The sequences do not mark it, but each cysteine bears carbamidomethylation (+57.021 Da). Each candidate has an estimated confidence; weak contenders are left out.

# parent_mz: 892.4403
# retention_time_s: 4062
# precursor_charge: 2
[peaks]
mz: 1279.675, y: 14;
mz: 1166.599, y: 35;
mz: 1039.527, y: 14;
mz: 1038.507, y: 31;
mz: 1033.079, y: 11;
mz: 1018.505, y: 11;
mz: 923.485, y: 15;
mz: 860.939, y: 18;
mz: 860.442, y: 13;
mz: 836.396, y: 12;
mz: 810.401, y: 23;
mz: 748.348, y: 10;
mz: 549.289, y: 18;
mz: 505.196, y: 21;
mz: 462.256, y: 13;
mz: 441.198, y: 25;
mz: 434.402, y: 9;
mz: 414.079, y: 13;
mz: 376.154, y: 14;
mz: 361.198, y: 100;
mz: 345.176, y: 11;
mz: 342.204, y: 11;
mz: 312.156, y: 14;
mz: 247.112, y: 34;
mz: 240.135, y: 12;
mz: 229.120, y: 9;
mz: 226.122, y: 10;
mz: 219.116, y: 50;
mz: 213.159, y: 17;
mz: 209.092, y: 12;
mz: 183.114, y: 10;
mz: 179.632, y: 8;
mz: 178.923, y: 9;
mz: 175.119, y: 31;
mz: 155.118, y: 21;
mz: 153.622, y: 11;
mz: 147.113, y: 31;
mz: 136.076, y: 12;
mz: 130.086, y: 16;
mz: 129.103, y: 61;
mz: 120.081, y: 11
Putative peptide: M(ox)VEEIKDINFSESVK
Estimated confidence: 99%
Calculated monoisotopic mass: 1782.8710 Da | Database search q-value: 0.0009 | Stretches of unproven order: M1-V2, N9-F10, E12-V14
Assigned peaks: 147.113 is y_1+ | 462.256 is y_4+ | 549.289 is y_5+ | 810.401 is y_7+ | 923.485 is y_8+ | 1038.507 is y_9+ | 1166.599 is y_10+ | 1279.675 is y_11+ | 247.112 is b_2+ | 376.154 is b_3+ | 505.196 is b_4+ | 129.103 is y_1-H2O+ | 130.086 is y_1-NH3+ | 183.114 is b_2-CH4SO+ | 312.156 is b_3-CH4SO+ | 441.198 is b_4-CH4SO+ | 219.116 is a_2+ | 860.442 is precursor-CH4SO++ | 120.081 is imm F | 860.939 is precursor-CH4SO++ isotope

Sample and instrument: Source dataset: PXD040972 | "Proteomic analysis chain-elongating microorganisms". The protease used was trypsin. Spectra were recorded on Q Exactive using HCD fragmentation.